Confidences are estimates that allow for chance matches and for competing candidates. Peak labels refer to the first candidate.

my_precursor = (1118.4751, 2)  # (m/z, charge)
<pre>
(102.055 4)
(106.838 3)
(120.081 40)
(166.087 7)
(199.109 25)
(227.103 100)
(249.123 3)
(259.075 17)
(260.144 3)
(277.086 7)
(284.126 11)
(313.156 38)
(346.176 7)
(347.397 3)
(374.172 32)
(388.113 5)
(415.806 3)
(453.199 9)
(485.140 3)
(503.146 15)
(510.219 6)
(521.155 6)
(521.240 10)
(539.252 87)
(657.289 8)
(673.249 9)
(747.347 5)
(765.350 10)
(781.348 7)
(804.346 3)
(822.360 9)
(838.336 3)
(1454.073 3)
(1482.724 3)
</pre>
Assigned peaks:
mz,ion
166.09,y(1)
313.16,y(2)
539.25,y(4)
765.35,y(6)
822.36,y(7)
277.09,b(2)
521.16,b(4)
838.34,b(7)
521.24,y(4)-H2O
747.35,y(6)-H2O
259.08,b(2)-H2O
388.11,b(3)-H2O
503.15,b(4)-H2O
673.25,b(6)-H2O
102.06,a(1)
199.11,internal-PE-CO
227.10,internal-PE
284.13,internal-GPE
374.17,internal-PEF
453.20,internal-PEPE
120.08,imm. F
Best match: EM[Oxidation]EDLGFSDFNLGPEPEFF
Conf.: fairly confident, 90%
PTMs: oxidation on M2
Elemental formula: C102H138N20O35S
Theoretical neutral mass: 2234.9354 Da
Error: +0.1 ppm
Intensity explained: 89%
Backbone bonds with an ion: 8 of 18
Protein match: Glutamine synthetase (glnA, P12425)
Taxon: Bacillus subtilis
Neutral mass: 2234.936 Da
Peptide ends: one end was not made by the enzyme

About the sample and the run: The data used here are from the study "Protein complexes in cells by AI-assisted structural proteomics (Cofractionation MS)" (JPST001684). The material is from Bacillus subtilis subsp. subtilis str. 168. The sample: strain: 168. Proteolytic enzyme: trypsin. The data come from Q Exactive.